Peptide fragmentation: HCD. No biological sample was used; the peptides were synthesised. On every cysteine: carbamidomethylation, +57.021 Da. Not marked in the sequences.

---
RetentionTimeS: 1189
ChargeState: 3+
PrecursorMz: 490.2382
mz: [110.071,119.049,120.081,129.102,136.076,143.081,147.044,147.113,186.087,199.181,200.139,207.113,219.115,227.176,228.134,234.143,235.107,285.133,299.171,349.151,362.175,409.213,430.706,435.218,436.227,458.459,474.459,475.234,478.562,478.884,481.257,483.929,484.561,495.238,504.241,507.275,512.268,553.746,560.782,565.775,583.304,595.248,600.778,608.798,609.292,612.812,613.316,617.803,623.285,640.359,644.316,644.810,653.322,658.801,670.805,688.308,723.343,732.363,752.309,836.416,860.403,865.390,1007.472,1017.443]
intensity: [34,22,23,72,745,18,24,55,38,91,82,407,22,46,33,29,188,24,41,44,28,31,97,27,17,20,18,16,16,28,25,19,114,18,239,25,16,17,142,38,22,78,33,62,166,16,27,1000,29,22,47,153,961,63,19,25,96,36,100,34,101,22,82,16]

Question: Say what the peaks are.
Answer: 110.07: imm(H) | 120.08: imm(F) | 129.10: y1-H2O | 136.08: imm(Y) | 147.11: y1 | 186.09: int. AN | 200.14: int. NI-CO | 207.11: a2 | 228.13: int. NI | 234.14: y2 | 235.11: b2 | 285.13: int. FH | 299.17: int. ANI | 349.15: b3 | 362.18: y6++ | 430.71: y7++ | 435.22: y4 | 484.56: parent-NH3+++ | 495.24: y8-H2O++ | 504.24: y8++ | 560.78: y9++ | 595.25: y5 | 608.80: y10-H2O++ | 617.80: y10++ | 644.32: y11-H2O++ | 644.81: y11-NH3++ | 653.32: y11++ | 723.34: y6 | 860.40: y7 | 1007.47: y8

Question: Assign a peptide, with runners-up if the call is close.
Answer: YANIFHKCSNSK, 0.99

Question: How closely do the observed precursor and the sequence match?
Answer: Against the calculated m/z of 490.2382, the error is -0.1 ppm.